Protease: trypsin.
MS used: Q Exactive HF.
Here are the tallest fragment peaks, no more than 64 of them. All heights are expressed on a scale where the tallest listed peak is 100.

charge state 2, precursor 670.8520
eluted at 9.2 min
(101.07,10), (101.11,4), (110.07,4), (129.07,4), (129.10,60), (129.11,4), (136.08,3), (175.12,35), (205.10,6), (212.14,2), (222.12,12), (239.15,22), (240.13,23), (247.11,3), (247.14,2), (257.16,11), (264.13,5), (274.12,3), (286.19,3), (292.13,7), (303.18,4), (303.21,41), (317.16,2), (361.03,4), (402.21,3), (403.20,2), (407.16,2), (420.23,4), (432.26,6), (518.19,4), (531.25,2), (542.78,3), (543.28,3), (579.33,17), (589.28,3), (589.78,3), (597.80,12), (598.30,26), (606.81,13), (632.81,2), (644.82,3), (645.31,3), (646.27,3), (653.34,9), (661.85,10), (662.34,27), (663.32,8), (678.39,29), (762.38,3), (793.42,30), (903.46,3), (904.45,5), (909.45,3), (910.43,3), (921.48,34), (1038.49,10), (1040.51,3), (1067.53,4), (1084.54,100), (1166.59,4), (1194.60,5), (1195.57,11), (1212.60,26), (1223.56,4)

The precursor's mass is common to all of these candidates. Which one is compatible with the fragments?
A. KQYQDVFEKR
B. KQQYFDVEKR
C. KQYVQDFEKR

KQYQDVFEKR (A). Tally of matched b and y ions: 17 for A, 12 for B and 15 for C.

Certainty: 0.99
Ion assignments: 101.07 -> imm. Q, 101.11 -> a1+, 129.11 -> imm. R, 136.08 -> imm. Y, 175.12 -> y1+, 239.15 -> b2-H2O+, 240.13 -> b2-NH3+, 247.14 -> int. VF, 257.16 -> b2+, 264.13 -> int. QY-CO, 286.19 -> y2-NH3+, 292.13 -> int. QY, 303.21 -> y2+, 402.21 -> b3-H2O+, 403.20 -> b3-NH3+, 407.16 -> int. YQD, 420.23 -> b3+, 432.26 -> y3+, 531.25 -> b4-NH3+, 542.78 -> y8++, 543.28 -> y8++ isotope, 579.33 -> y4+, 597.80 -> y9-H2O++, 598.30 -> y9-NH3++, 606.81 -> y9++, 661.85 -> precursor-H2O++, 662.34 -> precursor-NH3++, 678.39 -> y5+, 762.38 -> b6+, 793.42 -> y6+, 903.46 -> y7-H2O+, 904.45 -> y7-NH3+, 909.45 -> b7+, 921.48 -> y7+, 1038.49 -> b8+, 1084.54 -> y8+, 1166.59 -> b9+, 1194.60 -> y9-H2O+, 1195.57 -> y9-NH3+, 1212.60 -> y9+